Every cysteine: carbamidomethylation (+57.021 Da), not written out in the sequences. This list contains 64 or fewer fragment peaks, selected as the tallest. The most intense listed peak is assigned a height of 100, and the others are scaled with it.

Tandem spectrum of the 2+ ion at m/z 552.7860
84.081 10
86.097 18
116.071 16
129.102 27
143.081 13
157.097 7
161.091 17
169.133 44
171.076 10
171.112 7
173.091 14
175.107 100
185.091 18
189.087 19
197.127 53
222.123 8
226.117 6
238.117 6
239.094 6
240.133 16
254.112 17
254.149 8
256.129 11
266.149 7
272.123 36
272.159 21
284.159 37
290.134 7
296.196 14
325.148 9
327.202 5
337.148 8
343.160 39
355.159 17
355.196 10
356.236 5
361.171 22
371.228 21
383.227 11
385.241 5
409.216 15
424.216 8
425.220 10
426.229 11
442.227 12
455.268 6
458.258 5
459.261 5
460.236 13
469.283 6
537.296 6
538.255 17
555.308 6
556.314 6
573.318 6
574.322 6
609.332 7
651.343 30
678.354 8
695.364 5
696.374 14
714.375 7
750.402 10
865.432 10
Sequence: [Gln->pyro-Glu]-QKDVLESFR
Posterior probability: 99%
Competing matches: none in contention
Theoretical neutral mass: 1103.5611 Da; Precursor mass error: -3.3 ppm; Share of listed intensity explained: 22%; Species: Nitrospira moscoviensis; Precursor neutral mass: 1103.557 Da; Order not shown by the fragments: Q1-K2, S7-R9
Annotation: 84.08 -> immonium K-NH3, 86.10 -> immonium L/I, 222.12 -> b2-H2O+, 240.13 -> b2+, 284.16 -> b5++, 337.15 -> b3-H2O+, 355.16 -> b3+, 409.22 -> y3+, 424.22 -> y7-H2O++, 538.26 -> y4+, 651.34 -> y5+, 678.35 -> b6-H2O+, 750.40 -> y6+, 865.43 -> y7+
Apparently also in the isolation window: STTAVLASPVVG (2+), giving 175.11 -> y2+, 189.09 -> b2+, 290.13 -> b3+, 361.17 -> b4+, 371.23 -> y4+, 458.26 -> y5+, 460.24 -> b5+, 573.32 -> b6+

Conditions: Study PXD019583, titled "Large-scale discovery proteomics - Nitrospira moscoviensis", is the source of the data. The sample was sourced from Nitrospira moscoviensis. The digest was prepared with trypsin. The mass spectrometer used for acquisition was Q Exactive.